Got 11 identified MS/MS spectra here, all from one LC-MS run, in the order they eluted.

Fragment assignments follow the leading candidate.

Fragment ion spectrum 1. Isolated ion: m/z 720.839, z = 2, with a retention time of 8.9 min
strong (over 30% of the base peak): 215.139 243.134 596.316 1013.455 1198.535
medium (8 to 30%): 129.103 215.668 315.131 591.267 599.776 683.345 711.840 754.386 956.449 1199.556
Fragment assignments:
1013.46	y10
1198.54	y13
215.14	a2
243.13	b2
596.32	y5
599.78	y13 2+
129.10	y1-H2O
754.39	y7
315.13	int(EGGA)
956.45	y9
711.84	prec-H2O 2+
683.35	y6
591.27	y13-NH3 2+
Proposed peptide: IEGGAGSDASPNHTK
Conf.: 0.90
Chemical formula: C58H93N19O24

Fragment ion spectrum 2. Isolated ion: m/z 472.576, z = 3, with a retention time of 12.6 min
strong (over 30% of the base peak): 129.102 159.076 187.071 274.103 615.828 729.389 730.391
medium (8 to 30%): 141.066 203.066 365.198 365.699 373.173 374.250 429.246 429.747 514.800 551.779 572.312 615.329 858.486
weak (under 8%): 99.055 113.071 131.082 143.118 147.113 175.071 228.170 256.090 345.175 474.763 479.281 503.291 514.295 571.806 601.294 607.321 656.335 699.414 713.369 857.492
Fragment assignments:
159.08	a2
129.10	y1-H2O
729.39	y6
187.07	b2
274.10	b3
373.17	int(SDAV)
429.25	y7 2+
374.25	y3
615.33	y11 2+
203.07	int(SD)
365.20	y6 2+
228.17	int(VK)
857.49	y7
514.30	y9 2+
503.29	y4
147.11	y1
571.81	y10 2+
256.09	b3-H2O
175.07	int(SD-CO)
Proposed peptide: DASDAVKPEEARK
Conf.: 0.99
Chemical formula: C58H98N18O23; Protein: Apolipophorins (100120378, A0A7M7G5E8)

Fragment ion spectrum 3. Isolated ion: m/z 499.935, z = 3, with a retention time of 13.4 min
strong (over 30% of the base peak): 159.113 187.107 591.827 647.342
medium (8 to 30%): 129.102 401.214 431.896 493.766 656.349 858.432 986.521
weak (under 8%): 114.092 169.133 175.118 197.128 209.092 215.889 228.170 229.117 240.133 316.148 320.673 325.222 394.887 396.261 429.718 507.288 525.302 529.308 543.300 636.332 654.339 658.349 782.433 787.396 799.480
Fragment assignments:
159.11	a2
591.83	y10 2+
647.34	y11-H2O 2+
187.11	b2
401.21	y3
858.43	y7
493.77	y8 2+
656.35	y11 2+
986.52	y8
787.40	y6
529.31	y4
175.12	y1
169.13	int(PV-CO)
543.30	y9 2+
658.35	y5
197.13	int(PV)
394.89	y10 3+
316.15	b3
228.17	int(VK)
525.30	int(PVKAE)
396.26	int(PVKA)
325.22	int(PVK)
320.67	y5-H2O 2+
429.72	y7 2+
229.12	int(VE)
Proposed peptide: SVEPVKAEEKPER
Conf.: 0.99
Chemical formula: C64H108N18O23; Protein: Uncharacterized protein (A0A7M7IMA8)

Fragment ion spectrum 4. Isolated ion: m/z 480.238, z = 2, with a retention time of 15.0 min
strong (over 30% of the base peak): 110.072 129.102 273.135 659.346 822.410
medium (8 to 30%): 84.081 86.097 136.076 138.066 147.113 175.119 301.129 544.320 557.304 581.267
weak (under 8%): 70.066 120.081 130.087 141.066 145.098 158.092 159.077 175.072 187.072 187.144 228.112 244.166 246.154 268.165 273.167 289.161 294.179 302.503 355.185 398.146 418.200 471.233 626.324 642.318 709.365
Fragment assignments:
110.07	imm(H)
659.35	y6
822.41	y7
273.14	a2
301.13	b2
544.32	y5
86.10	imm(L/I)
175.12	y1
136.08	imm(Y)
471.23	prec-H2O 2+
398.15	b3-H2O
642.32	y6-NH3
158.09	y1-NH3
246.15	y2
Proposed peptide: HYDNLAAR
Conf.: 0.99
Chemical formula: C41H62N14O13; Protein: Protein transport protein SEC23 (100114786, A0A7M7GDQ9)

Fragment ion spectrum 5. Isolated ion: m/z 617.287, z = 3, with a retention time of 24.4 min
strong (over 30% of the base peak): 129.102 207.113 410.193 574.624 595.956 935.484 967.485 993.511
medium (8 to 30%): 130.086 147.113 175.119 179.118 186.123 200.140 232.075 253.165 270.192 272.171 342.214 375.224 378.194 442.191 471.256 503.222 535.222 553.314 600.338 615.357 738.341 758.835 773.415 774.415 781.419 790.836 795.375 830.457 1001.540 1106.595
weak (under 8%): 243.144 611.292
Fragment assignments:
595.96	prec-CH4SO 3+
410.19	y6-CH4SO 2+
967.49	b9
781.42	b7
253.17	b2-NH3
442.19	y6 2+
175.12	y1
758.84	y13-CH4SO 2+
503.22	y8-CH4SO 2+
553.31	b5
270.19	b2
790.84	y13 2+
535.22	y8 2+
Proposed peptide: IRPADIDADM(ox)REM(ox)ER
Conf.: 0.90
Chemical formula: C73H124N24O28S2

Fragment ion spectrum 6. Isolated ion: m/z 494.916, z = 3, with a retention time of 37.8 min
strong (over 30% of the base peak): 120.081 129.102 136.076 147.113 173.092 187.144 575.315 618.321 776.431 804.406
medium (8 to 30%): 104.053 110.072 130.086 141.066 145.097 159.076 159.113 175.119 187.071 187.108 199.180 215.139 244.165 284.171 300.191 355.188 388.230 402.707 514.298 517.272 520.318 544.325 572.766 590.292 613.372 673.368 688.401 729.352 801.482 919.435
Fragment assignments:
618.32	y5
120.08	imm(F)
173.09	a2
388.23	y3
175.12	y1
517.27	y4
590.29	b5
729.35	y6-NH3
Proposed peptide: AEKFNFQTEVNR
Conf.: 0.90
Chemical formula: C65H99N19O21; Protein: Heat shock protein 83 (100114164, A0A7M7G1R4)

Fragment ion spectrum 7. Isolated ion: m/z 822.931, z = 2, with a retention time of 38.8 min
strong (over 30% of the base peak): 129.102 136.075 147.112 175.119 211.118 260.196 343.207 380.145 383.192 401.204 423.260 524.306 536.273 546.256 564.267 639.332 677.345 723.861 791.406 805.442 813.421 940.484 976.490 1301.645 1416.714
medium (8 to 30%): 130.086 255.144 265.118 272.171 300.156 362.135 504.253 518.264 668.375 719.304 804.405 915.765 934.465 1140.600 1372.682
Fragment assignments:
343.21	y3
175.12	y1
1301.65	b12
940.48	y9
976.49	b9
211.12	b2-NH3
813.42	prec-H2O 2+
1416.71	y13
1140.60	y11
504.25	b4
668.38	y6
255.14	y2-NH3
1372.68	b13
300.16	int(VEA)
272.17	y2
Proposed peptide: ARFESLGSQPVEAPR isolated at M+1
Conf.: 0.90
Chemical formula: C71H114N22O23

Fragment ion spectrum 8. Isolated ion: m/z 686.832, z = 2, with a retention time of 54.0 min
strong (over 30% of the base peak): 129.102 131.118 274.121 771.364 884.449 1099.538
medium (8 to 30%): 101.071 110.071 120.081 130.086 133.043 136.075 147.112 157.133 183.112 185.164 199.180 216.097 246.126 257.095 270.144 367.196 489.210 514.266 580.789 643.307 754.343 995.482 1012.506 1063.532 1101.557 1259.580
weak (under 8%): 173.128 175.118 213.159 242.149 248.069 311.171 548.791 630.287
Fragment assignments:
1099.54	y9
274.12	b2
129.10	y1-H2O
884.45	y7
771.36	y6
147.11	y1
514.27	y4
136.08	imm(Y)
246.13	a2
367.20	y3
120.08	imm(F)
643.31	y5
1012.51	y8
130.09	y1-NH3
754.34	y6-NH3
216.10	int(SQ)
1259.58	y10
995.48	y8-NH3
133.04	imm(C(cam))
489.21	b4
101.07	imm(Q)
248.07	int(C(cam)S)
242.15	int(QL)
630.29	y10 2+
Proposed peptide: LC(cam)SQLQEFGYK
Conf.: 0.99
Chemical formula: C61H93N15O19S

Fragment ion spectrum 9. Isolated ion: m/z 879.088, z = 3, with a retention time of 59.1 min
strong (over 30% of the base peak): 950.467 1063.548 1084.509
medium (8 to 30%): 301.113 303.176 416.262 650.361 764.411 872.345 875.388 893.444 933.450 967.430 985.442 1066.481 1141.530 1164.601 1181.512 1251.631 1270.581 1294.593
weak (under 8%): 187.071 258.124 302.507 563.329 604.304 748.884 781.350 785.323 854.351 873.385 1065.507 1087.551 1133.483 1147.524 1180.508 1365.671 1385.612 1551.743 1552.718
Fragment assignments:
950.47	y8
1084.51	b10
1063.55	y9
985.44	b9
1164.60	y10
764.41	y6
1270.58	b12
967.43	b9-H2O
893.44	y7
303.18	y2
650.36	y5
1141.53	b11
1251.63	y11
872.35	b8
1066.48	b10-H2O
416.26	y3
933.45	y8-NH3
301.11	int(GEN)
1365.67	y12
785.32	b7
854.35	b8-H2O
563.33	y4
1551.74	y14
187.07	int(GE)
Proposed peptide: GC(cam)TLHSESIVGENSTLGENSFIQR
Conf.: 0.99
Chemical formula: C109H175N33O41S; Protein: Translation initiation factor eIF2B subunit epsilon (100124261, A0A7M7GI76)

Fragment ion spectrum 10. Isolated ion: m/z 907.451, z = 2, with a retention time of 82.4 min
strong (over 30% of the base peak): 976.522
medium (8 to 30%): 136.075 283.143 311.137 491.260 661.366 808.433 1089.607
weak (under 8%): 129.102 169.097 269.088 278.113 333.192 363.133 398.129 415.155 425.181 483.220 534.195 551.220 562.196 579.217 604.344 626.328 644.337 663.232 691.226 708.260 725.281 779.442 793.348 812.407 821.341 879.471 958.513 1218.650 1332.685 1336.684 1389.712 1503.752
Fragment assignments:
976.52	y9
283.14	a2
136.08	imm(Y)
1089.61	y10
661.37	y6
491.26	y4
311.14	b2
808.43	y7
415.16	int(NGNE)
958.51	y9-H2O
708.26	b6-NH3
1218.65	y11
1389.71	y13
579.22	b5-NH3
725.28	b6
129.10	y1-H2O
1503.75	y14
879.47	y8
425.18	b3
333.19	y2
604.34	y5
644.34	y6-NH3
278.11	int(YN)
169.10	int(PA)
1332.69	y12
821.34	b7-NH3
Proposed peptide: FYNGNEIPAFGLGTWK
Conf.: 0.99
Chemical formula: C87H120N20O23; Protein: NADP-dependent oxidoreductase domain-containing protein (A0A7M6UVA9)

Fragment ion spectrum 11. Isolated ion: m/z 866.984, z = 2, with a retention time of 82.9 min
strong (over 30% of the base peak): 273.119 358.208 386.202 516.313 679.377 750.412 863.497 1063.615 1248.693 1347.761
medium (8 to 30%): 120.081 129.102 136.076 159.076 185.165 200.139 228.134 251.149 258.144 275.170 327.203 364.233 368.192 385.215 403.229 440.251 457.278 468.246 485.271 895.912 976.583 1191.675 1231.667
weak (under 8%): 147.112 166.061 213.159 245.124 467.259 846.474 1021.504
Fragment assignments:
1248.69	y11
386.20	b4
273.12	b3
750.41	y6
1347.76	y12
358.21	a4
863.50	y7
516.31	y4
679.38	y5
1063.62	y9
485.27	b5
228.13	int(NL)
976.58	y8
200.14	int(NL-CO)
129.10	y1-H2O
403.23	y3
1191.68	y10
468.25	b5-NH3
368.19	b4-H2O
457.28	a5
185.17	int(LV-CO)
159.08	b2
275.17	y2
1231.67	y11-NH3
136.08	imm(Y)
327.20	int(NLV)
258.14	y2-NH3
467.26	b5-H2O
245.12	a3
846.47	y7-NH3
213.16	int(LV)
147.11	y1
Proposed peptide: SANLVGQSIIAYLQQK
Conf.: 0.99
Chemical formula: C77H129N21O24; Protein: Coatomer subunit alpha (A0A7M7H8T3)

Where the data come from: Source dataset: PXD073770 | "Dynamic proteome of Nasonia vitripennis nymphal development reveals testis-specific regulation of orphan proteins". Material from Nasonia vitripennis was analysed. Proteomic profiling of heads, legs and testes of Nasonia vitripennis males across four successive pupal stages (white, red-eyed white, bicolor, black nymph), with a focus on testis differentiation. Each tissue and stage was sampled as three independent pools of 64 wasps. Peptides were generated by digestion with trypsin. Instrument: Q Exactive HF.